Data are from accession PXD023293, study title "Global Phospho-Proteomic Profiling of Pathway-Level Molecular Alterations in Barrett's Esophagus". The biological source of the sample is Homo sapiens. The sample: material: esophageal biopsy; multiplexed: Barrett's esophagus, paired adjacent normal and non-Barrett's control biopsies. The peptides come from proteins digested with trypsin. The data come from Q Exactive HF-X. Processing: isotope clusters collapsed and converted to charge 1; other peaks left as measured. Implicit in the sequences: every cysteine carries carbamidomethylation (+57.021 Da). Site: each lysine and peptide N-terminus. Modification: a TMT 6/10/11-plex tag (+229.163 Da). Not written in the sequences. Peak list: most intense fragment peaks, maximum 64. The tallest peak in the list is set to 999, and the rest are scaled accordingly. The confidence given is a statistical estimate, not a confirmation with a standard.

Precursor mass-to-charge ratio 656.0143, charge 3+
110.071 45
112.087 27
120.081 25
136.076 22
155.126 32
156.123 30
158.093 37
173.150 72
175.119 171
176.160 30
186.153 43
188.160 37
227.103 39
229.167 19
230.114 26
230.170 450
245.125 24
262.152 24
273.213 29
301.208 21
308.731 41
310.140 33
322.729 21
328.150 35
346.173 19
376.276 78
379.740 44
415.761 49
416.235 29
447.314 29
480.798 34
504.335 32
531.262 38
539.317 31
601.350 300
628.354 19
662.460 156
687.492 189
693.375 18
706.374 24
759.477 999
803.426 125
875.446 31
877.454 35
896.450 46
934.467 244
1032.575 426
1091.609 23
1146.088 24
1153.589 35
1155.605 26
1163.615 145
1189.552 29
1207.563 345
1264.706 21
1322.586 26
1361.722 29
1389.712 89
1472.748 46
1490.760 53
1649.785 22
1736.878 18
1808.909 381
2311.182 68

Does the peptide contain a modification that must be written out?
Yes. What should be reported: deamidation on N3.

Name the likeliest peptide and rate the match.
GKN[Deamidated]ASDMPETITSR (confidence 99%)

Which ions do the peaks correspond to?
175.119: y1, 262.152: y2, 706.374: y6, 803.426: y7, 934.467: y8, 1207.563: y11, 1322.586: y12, 322.729: b2²⁺, 759.477: b3, 415.761: b4²⁺, 1032.575: b6, 1163.615: b7, 1389.712: b9, 1490.760: b10, 158.093: y1-NH3, 245.125: y2-NH3, 346.173: y3-NH3, 1189.552: y11-H2O, 1472.748: b10-H2O, 1361.722: a9, 227.103: int(PE), 310.140: int(PET-H2O), 328.150: int(PET), 112.087: imm R-NH3, 230.170: tag ion